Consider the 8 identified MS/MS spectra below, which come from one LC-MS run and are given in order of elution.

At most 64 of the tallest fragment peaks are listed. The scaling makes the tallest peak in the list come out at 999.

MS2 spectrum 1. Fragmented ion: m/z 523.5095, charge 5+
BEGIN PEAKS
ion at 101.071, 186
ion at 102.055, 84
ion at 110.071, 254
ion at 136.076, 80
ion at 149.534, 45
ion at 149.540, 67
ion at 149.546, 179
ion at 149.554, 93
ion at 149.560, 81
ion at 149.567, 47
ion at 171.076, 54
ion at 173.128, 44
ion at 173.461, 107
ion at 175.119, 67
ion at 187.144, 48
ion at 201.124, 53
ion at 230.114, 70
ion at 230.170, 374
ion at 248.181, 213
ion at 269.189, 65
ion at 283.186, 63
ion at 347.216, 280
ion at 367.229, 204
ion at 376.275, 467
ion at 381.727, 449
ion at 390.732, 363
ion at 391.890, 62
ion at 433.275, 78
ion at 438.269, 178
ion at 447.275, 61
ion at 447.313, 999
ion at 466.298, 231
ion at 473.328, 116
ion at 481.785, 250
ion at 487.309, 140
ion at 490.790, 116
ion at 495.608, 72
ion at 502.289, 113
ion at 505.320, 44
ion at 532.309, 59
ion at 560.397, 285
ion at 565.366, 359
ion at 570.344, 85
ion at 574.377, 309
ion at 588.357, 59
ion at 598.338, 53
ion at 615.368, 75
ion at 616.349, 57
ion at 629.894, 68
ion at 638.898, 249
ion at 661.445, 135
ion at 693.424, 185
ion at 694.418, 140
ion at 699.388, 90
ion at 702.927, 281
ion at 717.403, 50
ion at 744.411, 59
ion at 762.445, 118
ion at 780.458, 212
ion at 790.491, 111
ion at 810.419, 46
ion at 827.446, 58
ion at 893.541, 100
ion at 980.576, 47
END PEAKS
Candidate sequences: {"(tmt)-HVVQSISTQQEK(tmt)ETIAK(tmt)": 0.99}
Peak assignments: y(2) 447.313 | y(1) 376.275 | b(5)-H2O++ 381.727 | cleaved tag 230.170 | b(5)++ 390.732 | b(3) 565.366 | y(6)++ 574.377 | y(3) 560.397 | y(8)++ 702.927 | b(4)++ 347.216 | immonium H 110.071 | b(7)-H2O++ 481.785 | y(7)++ 638.898 | b(2) 466.298 | b(5) 780.458 | b(1) 367.229 | immonium Q 101.071 | b(4) 693.424 | b(6)-H2O++ 438.269 | int(EK(tmt)) 487.309 | y(8)-NH3++ 694.418 | y(4) 661.445 | b(5)-H2O 762.445 | b(7)++ 490.790 | y(5) 790.491 | b(6) 893.541 | int(K(tmt)ET-H2O) 570.344 | immonium E 102.055 | int(QEK(tmt)) 615.368 | int(TQ) 230.114 | y(7)-H2O++ 629.894 | b(3)++ 283.186 | b(6)++ 447.275 | int(K(tmt)ET) 588.357 | b(8)-H2O++ 532.309 | int(QEK(tmt)E) 744.411 | int(EK(tmt)E) 616.349 | int(EK(tmt)E-H2O) 598.338 | int(SI) 201.124 | int(EK(tmt)ET) 717.403 | b(7) 980.576 | int(SI-CO) 173.128

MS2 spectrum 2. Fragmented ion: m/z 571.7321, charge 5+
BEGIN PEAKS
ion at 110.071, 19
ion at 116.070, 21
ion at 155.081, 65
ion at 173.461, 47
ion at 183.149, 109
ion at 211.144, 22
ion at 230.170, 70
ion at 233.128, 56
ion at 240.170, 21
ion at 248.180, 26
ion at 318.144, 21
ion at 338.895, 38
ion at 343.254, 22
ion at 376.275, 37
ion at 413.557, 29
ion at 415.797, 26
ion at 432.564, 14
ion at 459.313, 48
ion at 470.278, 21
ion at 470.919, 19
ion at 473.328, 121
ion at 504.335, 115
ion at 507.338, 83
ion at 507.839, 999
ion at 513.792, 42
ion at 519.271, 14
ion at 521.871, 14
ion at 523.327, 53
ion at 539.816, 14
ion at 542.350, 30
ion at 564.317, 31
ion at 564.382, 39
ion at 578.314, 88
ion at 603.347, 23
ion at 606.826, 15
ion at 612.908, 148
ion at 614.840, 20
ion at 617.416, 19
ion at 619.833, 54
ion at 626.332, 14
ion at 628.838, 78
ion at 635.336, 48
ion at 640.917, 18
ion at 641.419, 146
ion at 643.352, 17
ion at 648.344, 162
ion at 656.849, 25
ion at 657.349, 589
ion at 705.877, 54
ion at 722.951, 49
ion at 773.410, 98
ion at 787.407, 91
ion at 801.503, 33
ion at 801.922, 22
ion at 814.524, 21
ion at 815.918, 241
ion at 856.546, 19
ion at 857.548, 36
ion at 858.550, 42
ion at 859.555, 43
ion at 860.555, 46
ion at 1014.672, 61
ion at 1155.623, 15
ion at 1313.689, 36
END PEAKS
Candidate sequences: {"(tmt)-RVPVEESETGPYGPIPSK(tmt)PK(tmt)": 0.99}
Peak assignments: y(5)++ 507.839 | b(10)++ 657.349 | b(13)++ 815.918 | b(10)-H2O++ 648.344 | y(7)++ 612.908 | y(8)++ 641.419 | y(2) 473.328 | int(PI-CO) 183.149 | b(12)++ 787.407 | b(8)++ 578.314 | b(9)++ 628.838 | cleaved tag 230.170 | int(GP) 155.081 | y(5) 1014.672 | b(11)++ 705.877 | b(9)-H2O++ 619.833 | y(9)++ 722.951 | y(4)++ 459.313 | b(7)++ 513.792 | y(6)++ 564.382 | y(5)+++ 338.895 | y(1) 376.275 | b(10) 1313.689 | int(PSK(tmt)) 542.350 | y(3)++ 415.797 | int(PI) 211.144 | b(6)++ 470.278 | int(GPY) 318.144 | b(8) 1155.623

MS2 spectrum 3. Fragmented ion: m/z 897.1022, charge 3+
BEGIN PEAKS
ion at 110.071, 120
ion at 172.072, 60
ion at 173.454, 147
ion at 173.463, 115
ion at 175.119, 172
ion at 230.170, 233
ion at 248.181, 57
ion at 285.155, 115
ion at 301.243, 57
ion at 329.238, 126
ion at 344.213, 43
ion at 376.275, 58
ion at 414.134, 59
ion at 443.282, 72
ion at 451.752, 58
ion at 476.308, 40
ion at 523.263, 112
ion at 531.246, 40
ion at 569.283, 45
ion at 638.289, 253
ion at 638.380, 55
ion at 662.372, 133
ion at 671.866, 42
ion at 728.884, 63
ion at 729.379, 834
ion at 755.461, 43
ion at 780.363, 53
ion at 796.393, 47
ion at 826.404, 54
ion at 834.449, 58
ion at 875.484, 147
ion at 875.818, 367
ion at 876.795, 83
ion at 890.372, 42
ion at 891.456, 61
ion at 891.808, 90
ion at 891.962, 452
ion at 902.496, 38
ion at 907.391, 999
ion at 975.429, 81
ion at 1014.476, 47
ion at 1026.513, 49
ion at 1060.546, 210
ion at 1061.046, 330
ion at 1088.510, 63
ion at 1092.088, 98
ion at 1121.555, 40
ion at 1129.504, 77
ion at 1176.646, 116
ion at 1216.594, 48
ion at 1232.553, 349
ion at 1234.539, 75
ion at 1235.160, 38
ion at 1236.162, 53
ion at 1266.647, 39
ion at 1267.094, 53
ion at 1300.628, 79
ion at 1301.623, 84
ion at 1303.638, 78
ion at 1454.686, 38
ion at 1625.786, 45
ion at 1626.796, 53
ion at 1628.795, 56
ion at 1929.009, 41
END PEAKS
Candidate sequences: {"(tmt)-VFADC(cam)K(tmt)YDPLDPGDSNFDR": 0.99}
Peak assignments: y(8) 907.391 | b(8)++ 729.379 | b(11)++ 891.962 | y(11) 1232.553 | y(5) 638.289 | cleaved tag 230.170 | y(1) 175.119 | b(4) 662.372 | b(1) 329.238 | b(10)++ 834.449 | a(1) 301.243 | b(14)++ 1026.513 | y(15)++ 1014.476 | y(8)-NH3 890.372 | b(7)++ 671.866 | b(2) 476.308
Another precursor seems to contribute: (tmt)-QVLGQM(ox)VIDEELLGDGHSYSPR (3+, m/z 896.79): b(5) 755.461 | b(6) 902.496 | y(9) 975.429 | y(10) 1088.510

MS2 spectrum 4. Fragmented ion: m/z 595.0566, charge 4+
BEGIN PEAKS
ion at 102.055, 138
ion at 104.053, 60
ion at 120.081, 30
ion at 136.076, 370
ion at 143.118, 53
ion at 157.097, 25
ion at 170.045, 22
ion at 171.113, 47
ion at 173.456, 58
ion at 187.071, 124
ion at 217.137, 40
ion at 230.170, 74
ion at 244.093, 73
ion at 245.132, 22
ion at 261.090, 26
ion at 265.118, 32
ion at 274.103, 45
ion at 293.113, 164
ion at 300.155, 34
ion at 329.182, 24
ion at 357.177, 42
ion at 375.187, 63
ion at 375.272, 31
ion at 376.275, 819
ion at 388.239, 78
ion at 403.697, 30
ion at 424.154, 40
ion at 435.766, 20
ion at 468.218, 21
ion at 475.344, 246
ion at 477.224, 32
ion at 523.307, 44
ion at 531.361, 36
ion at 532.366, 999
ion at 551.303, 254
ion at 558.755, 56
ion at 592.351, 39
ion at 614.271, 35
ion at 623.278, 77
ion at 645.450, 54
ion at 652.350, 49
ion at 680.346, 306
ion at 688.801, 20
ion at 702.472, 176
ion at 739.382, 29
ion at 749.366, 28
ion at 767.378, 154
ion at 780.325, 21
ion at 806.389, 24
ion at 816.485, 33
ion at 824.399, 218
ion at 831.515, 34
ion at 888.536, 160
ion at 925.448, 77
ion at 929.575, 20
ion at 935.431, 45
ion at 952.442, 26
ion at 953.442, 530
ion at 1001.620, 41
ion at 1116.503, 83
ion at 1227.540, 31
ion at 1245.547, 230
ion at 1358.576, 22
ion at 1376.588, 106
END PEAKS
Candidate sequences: {"(tmt)-TGYESGEYEMLGEGLGVK(tmt)": 0.99}
Peak assignments: y(3) 532.366 | y(1) 376.275 | b(7) 953.442 | immonium Y 136.076 | b(4) 680.346 | b(3) 551.303 | y(2) 475.344 | b(9) 1245.547 | b(6) 824.399 | y(5) 702.472 | int(YE) 293.113 | y(7) 888.536 | b(5) 767.378 | immonium E 102.055 | int(GE) 187.071 | b(10) 1376.588 | b(8) 1116.503 | b(2) 388.239 | a(7) 925.448 | cleaved tag 230.170 | int(GEG) 244.093 | immonium M 104.053 | y(4) 645.450 | int(LG-CO) 143.118 | a(4) 652.350 | int(LG) 171.113 | int(ESG) 274.103 | b(7)-H2O 935.431 | a(3) 523.307 | int(LGEG) 357.177 | y(8) 1001.620 | int(ML-CO) 217.137 | int(YEM) 424.154 | y(6) 831.515 | int(LGE) 300.155 | int(YE-CO) 265.118 | b(9)-H2O 1227.540 | a(5) 739.382 | b(5)-H2O 749.366 | int(EM) 261.090 | int(GV) 157.097 | b(6)-H2O 806.389 | int(ML) 245.132 | b(10)-H2O 1358.576 | y(7)-H2O++ 435.766

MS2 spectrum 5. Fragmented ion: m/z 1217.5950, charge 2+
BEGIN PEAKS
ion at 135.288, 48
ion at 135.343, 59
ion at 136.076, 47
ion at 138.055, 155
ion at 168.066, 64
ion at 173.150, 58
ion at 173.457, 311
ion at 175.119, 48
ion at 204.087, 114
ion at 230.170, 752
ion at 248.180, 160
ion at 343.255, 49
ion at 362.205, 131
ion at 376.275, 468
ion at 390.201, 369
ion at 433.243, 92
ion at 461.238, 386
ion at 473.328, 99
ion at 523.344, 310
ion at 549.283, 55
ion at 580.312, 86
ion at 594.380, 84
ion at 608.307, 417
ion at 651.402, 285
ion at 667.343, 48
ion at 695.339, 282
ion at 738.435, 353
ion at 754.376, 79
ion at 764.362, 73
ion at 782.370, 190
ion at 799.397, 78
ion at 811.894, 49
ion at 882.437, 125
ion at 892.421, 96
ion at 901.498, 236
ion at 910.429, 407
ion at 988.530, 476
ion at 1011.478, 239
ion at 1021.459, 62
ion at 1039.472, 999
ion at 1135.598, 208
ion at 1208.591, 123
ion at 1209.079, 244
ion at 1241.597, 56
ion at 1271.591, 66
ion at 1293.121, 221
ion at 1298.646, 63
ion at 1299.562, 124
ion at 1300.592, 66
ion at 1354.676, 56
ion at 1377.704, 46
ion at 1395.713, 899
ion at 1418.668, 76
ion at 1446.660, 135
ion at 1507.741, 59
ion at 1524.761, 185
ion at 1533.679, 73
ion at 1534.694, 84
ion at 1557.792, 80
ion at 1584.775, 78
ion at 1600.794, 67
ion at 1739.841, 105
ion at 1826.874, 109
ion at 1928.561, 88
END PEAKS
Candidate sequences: {"(tmt)-C(cam)AFSSQEPYFSYSGAFK(tmt)": 0.99}
Peak assignments: b(7) 1039.472 | y(10) 1395.713 | cleaved tag 230.170 | y(7) 988.530 | y(1) 376.275 | b(3) 608.307 | b(6) 910.429 | b(2) 461.238 | b(1) 390.201 | y(5) 738.435 | y(2) 523.344 | y(4) 651.402 | b(4) 695.339 | precursor-NH3++ 1209.079 | a(7) 1011.478 | y(6) 901.498 | y(8) 1135.598 | b(5) 782.370 | y(11) 1524.761 | b(10) 1446.660 | a(1) 362.205 | a(6) 882.437 | precursor-H2O++ 1208.591 | y(14) 1826.874 | y(13) 1739.841 | b(6)-H2O 892.421 | a(2) 433.243 | a(3) 580.312 | y(3) 594.380 | b(11) M+1 1534.694 | y(11)-NH3++ 754.376 | a(10) 1418.668 | b(11) 1533.679 | b(5)-H2O 764.362 | b(7)-H2O 1021.459 | y(11)-NH3 1507.741 | a(4) 667.343 | immonium Y 136.076 | y(10)-H2O 1377.704

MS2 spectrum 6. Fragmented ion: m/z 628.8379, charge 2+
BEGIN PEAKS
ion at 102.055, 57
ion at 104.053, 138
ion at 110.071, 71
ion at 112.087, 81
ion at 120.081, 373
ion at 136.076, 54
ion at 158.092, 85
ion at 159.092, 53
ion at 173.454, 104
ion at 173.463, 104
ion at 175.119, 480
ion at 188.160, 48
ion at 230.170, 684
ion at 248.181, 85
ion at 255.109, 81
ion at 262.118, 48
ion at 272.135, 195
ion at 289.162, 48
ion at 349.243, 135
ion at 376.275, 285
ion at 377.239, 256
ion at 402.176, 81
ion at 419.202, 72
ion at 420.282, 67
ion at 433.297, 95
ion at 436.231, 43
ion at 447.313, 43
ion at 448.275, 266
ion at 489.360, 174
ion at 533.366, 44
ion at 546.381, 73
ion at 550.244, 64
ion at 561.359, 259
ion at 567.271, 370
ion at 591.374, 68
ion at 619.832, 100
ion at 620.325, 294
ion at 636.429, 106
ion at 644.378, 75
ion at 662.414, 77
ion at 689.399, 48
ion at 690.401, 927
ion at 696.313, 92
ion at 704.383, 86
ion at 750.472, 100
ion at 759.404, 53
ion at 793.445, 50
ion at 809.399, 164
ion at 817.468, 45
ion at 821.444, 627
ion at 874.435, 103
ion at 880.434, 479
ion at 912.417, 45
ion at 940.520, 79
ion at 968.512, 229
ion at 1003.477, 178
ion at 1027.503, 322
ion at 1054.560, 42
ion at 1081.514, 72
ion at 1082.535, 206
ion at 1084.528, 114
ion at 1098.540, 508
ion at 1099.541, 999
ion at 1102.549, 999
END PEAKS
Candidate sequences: {"(tmt)-FALEMFNR": 0.99}
Peak assignments: b(4) 690.401 | cleaved tag 230.170 | b(5) 821.444 | y(1) 175.119 | y(7) 880.434 | immonium F 120.081 | y(4) 567.271 | precursor-NH3++ 620.325 | b(2) 448.275 | b(3) 561.359 | b(1) 377.239 | b(6) 968.512 | y(2)-NH3 272.135 | y(6) 809.399 | immonium M 104.053 | a(1) 349.243 | precursor-H2O++ 619.832 | y(5) 696.313 | y(1)-NH3 158.092 | immonium R-NH3 112.087 | a(6) 940.520 | y(3)-NH3 419.202 | a(2) 420.282 | y(4)-NH3 550.244 | immonium E 102.055 | a(5) 793.445 | y(2) 289.162 | int(FN) 262.118 | a(3) 533.366 | y(3) 436.231

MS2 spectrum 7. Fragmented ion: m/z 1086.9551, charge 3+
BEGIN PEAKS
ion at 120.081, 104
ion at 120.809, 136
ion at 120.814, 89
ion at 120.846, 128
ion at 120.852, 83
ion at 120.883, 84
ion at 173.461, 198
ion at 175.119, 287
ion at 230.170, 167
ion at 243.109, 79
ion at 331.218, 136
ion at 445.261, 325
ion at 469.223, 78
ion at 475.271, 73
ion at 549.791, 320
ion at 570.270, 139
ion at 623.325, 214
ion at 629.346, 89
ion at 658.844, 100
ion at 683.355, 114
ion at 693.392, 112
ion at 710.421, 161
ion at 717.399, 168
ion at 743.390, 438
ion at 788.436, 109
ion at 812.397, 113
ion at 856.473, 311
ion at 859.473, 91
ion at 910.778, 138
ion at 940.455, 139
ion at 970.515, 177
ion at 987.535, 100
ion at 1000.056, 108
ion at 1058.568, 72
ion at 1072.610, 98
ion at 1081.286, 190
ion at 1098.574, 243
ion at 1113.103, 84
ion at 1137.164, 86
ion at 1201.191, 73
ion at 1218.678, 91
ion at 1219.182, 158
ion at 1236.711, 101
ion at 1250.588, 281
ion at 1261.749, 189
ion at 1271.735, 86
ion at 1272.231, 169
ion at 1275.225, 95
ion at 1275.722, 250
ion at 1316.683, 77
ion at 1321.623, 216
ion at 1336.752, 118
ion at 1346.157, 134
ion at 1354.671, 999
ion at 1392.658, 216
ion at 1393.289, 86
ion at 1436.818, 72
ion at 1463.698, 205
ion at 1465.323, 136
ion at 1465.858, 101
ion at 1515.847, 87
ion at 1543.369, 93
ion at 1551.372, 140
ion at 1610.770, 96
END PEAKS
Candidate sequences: {"(tmt)-TGSLEAAQALQNLALMRPELVIPPVLER": 0.90}
Peak assignments: y(1) 175.119 | b(22)++ M+1 1275.722 | precursor-NH3+++ 1081.286 | y(11) 1261.749 | y(23)++ M+1 1272.231 | b(5) 717.399 | cleaved tag 230.170 | y(6) 710.421 | b(21)++ M+1 1219.182 | b(1) 331.218 | y(6)-NH3 693.392 | b(6) 788.436 | b(8) 987.535 | b(22)++ 1275.225 | b(7) 859.473 | b(21)++ 1218.678 | y(23)++ 1271.735 | b(3) 475.271 | b(9) 1058.568

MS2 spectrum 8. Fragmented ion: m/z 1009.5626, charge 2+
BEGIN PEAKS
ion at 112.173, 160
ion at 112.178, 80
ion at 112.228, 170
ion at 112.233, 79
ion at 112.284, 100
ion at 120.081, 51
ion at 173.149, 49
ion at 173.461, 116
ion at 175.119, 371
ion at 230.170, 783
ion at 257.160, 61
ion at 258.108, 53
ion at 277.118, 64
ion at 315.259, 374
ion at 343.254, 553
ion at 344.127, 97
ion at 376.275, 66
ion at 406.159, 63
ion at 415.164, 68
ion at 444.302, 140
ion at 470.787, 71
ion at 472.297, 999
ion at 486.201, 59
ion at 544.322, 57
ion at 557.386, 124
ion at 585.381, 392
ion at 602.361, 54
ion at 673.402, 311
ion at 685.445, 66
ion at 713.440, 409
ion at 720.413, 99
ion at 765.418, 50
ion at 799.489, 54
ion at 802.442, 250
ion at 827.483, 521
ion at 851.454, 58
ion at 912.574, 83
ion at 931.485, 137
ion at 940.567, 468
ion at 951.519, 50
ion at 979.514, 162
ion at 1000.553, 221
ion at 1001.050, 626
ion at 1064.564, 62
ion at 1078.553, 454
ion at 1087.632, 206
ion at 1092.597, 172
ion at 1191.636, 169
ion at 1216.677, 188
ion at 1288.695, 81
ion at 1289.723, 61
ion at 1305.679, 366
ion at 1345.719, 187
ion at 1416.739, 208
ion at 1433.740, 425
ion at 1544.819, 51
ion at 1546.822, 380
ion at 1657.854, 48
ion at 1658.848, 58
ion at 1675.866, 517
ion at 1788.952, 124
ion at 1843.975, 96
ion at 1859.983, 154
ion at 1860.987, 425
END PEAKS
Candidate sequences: {"(tmt)-IEIQNIFEEAQSLVR": 0.99}
Peak assignments: b(2) 472.297 | cleaved tag 230.170 | precursor-NH3++ 1001.050 | b(1) 343.254 | b(5) 827.483 | y(14) 1675.866 | b(6) 940.567 | y(9) 1078.553 | y(12) 1433.740 | b(4) 713.440 | b(3) 585.381 | y(13) 1546.822 | a(1) 315.259 | y(1) 175.119 | y(11) 1305.679 | y(6) 673.402 | y(7) 802.442 | precursor-H2O++ 1000.553 | b(7) 1087.632 | b(8) 1216.677 | b(9) 1345.719 | y(10) 1191.636 | a(2) 444.302 | y(8) 931.485 | a(3) 557.386 | a(6) 912.574 | a(4) 685.445 | int(FE) 277.118 | int(FEE) 406.159 | y(2)-NH3 257.160 | y(14)-NH3 1658.848 | a(5) 799.489 | y(5) 602.361 | b(11) 1544.819 | immonium F 120.081 | y(14)-H2O 1657.854

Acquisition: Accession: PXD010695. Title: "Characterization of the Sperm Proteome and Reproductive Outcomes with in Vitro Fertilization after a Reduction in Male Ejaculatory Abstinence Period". The sample comes from Homo sapiens. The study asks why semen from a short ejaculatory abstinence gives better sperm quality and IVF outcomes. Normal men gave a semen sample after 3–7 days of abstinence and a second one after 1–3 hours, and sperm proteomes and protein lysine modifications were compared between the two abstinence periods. Experimental condition: material: sperm from semen; clinical group: normal. Enzyme: trypsin. Acquisition details: instrument Orbitrap Fusion, fragmentation HCD.